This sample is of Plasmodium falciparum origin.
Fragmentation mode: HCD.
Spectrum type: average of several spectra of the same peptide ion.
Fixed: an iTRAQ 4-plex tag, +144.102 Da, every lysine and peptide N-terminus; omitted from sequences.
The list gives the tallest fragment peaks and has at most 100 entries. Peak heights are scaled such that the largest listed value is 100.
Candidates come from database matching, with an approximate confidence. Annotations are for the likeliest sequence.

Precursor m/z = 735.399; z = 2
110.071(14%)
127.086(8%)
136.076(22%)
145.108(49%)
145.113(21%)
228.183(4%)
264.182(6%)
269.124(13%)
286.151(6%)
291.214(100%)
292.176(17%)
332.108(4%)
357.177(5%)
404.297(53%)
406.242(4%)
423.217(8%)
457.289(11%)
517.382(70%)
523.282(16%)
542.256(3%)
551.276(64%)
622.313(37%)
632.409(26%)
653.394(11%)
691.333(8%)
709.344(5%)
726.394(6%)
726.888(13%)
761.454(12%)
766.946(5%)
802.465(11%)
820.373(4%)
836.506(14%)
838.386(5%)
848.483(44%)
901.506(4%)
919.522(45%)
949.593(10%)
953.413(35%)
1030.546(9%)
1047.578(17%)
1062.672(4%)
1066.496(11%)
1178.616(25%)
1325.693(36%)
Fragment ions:
| m/z | ion |
|---|---|
| 291.214 | y1 |
| 517.382 | y3 |
| 551.276 | b3 |
| 404.297 | y2 |
| 145.108 | intact tag |
| 919.522 | y7 |
| 848.483 | y6 |
| 622.313 | b4 |
| 953.413 | b7 |
| 632.409 | y4 |
| 1178.616 | y9 |
| 1047.578 | y8 |
| 292.176 | b1 |
| 523.282 | a3 |
| 726.888 | precursor-17(2+) |
| 761.454 | y5 |
| 1066.496 | b8 |
| 1030.546 | y8-17 |
| 691.333 | b5-18 |
| 423.217 | b2 |
| 726.394 | precursor-18(2+) |
| 264.182 | a1 |
| 709.344 | b5 |
| 838.386 | b6 |
| 332.108 | internal SED |
| 820.373 | b6-18 |
| 901.506 | y7-18 |
Leading candidate: FMQASEDLLK (confidence 99%)
Mods: only the fixed ones | Formula: C60[13C]6H108N14[15N]2O19S | Calculated monoisotopic mass: 1468.7839 Da | Matched intensity: 77% | Bonds covered: 9 of 9